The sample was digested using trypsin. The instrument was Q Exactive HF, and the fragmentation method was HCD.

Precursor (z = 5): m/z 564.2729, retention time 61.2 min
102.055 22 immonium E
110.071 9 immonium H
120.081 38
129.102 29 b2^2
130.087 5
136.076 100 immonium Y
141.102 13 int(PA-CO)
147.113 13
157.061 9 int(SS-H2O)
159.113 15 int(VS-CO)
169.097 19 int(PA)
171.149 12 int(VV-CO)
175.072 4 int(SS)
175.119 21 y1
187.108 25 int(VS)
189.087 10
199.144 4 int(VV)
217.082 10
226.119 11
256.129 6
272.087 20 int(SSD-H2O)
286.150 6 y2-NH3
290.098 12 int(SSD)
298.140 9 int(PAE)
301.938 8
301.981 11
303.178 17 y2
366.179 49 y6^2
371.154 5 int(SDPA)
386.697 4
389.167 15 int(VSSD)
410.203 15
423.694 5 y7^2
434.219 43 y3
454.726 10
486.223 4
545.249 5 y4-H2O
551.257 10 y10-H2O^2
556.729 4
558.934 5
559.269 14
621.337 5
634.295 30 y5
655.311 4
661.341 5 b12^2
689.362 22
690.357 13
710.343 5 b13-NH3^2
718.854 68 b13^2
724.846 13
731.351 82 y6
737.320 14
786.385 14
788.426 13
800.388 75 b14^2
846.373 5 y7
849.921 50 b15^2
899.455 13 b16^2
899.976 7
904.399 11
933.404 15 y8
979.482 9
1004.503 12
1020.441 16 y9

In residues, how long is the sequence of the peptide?
A total of 25 residues.

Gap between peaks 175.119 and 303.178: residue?
The observed gap, 128.059, agrees with the residue mass of glutamine (Q), 128.059.

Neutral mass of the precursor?
M = (m/z − 1.00728) × 5 = 2816.328 Da.

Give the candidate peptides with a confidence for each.
KKEEAIEHLGADDYVVSSDPAEMQR
Estimated confidence: 0.99
Also possible: none

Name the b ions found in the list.
b2, b12, b13, b14, b15 and b16.